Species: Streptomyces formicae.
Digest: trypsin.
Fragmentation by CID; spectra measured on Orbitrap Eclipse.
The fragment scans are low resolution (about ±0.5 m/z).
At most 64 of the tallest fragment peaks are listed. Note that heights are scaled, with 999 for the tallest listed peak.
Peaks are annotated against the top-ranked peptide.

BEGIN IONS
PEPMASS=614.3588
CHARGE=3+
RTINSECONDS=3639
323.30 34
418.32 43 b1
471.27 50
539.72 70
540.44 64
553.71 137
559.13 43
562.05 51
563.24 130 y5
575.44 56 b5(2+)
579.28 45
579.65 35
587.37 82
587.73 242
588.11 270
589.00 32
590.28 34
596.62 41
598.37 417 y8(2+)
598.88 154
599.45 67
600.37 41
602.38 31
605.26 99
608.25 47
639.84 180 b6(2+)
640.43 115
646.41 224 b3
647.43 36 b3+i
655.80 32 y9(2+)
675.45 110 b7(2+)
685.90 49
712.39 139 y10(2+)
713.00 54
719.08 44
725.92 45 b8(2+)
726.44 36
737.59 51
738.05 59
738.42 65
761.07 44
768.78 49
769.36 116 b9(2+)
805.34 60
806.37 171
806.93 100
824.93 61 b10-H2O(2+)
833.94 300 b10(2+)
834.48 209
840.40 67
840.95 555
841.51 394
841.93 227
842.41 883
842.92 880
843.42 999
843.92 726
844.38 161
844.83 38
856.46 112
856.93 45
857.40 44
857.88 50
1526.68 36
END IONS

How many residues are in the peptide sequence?
A total of 11 residues.

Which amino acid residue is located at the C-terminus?
Arginine, i.e. R.

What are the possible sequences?
[TMTpro]-ILDK[TMTpro]AEATSER 0.99